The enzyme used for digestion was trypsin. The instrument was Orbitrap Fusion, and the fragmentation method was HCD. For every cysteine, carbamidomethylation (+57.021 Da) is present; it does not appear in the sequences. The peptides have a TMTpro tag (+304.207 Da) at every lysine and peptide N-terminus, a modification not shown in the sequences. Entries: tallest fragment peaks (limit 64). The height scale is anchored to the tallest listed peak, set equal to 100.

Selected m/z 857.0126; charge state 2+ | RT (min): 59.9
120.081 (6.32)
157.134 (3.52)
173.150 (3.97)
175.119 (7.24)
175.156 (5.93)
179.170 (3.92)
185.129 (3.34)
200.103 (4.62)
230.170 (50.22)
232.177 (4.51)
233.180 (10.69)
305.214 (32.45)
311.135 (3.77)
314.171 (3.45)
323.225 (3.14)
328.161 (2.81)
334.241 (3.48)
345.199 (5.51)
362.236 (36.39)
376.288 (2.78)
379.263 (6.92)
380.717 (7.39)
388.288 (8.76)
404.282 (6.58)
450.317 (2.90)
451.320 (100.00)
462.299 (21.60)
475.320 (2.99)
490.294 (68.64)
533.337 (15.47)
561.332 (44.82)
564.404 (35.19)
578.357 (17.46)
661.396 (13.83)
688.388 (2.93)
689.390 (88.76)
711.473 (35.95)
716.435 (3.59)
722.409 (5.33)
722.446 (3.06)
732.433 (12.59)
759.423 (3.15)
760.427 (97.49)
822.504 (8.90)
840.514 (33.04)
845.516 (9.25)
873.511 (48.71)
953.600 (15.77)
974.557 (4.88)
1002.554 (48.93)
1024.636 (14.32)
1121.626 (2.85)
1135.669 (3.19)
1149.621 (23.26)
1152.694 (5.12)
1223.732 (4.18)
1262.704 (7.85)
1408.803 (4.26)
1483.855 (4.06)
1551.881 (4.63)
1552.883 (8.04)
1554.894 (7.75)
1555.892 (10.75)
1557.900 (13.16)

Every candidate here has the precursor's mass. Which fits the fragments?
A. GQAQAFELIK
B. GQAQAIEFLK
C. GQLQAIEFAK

Answer: B

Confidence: firm
Interpreted peaks: immonium F 120.081, internal-AI-CO 157.134, internal-AI 185.129, internal-QA 200.103, cleaved tag 305.214, internal-AIE 314.171, internal-QAQ 328.161, a1+ 334.241, b1+ 362.236, y1+ 451.320, a2+ 462.299, b2+ 490.294, a3+ 533.337, b3+ 561.332, y2+ 564.404, a4+ 661.396, b4+ 689.390, y3+ 711.473, a5+ 732.433, b5+ 760.427, y4-H2O+ 822.504, y4+ 840.514, a6+ 845.516, b6+ 873.511, y5+ 953.600, a7+ 974.557, b7+ 1002.554, y6+ 1024.636, a8+ 1121.626, y7-NH3+ 1135.669, b8+ 1149.621, y7+ 1152.694, y8+ 1223.732, b9+ 1262.704